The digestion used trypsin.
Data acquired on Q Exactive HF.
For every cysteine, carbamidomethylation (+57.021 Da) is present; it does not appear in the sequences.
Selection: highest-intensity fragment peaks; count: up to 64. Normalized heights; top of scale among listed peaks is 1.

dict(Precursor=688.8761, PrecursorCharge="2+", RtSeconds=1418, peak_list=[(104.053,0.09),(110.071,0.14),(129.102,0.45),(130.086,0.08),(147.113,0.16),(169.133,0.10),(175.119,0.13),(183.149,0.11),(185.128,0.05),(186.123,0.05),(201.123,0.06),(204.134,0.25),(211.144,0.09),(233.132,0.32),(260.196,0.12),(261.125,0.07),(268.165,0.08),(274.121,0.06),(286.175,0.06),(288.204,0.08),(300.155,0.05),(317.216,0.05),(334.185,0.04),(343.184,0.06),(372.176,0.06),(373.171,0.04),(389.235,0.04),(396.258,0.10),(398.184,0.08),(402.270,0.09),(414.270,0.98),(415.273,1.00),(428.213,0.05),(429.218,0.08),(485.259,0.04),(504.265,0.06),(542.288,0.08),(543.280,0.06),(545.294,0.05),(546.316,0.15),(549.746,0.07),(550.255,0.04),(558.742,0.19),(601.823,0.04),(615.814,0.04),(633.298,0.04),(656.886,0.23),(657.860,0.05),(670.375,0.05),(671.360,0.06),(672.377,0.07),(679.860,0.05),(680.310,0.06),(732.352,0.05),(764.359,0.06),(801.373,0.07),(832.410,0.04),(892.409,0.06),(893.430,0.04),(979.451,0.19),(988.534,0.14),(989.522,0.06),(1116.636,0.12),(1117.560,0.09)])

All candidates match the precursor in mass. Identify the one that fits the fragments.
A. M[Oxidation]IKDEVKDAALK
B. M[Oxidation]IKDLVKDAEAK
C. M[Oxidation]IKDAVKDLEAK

The answer is M[Oxidation]IKDEVKDAALK, option A. b and y ion matches: 10 for A, 5 for B and 5 for C.

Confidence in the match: very high, 99%
Identified fragments:
M immonium: 104.053
y1-H2O: 129.102
y1-NH3: 130.086
y1: 147.113
a2: 233.132
y2: 260.196
b2: 261.125
y4: 402.270
b11 2+: 615.814
b5: 633.298
p-H2O 2+: 679.860
b6: 732.352
y9: 988.534
y10: 1116.636
b10: 1117.560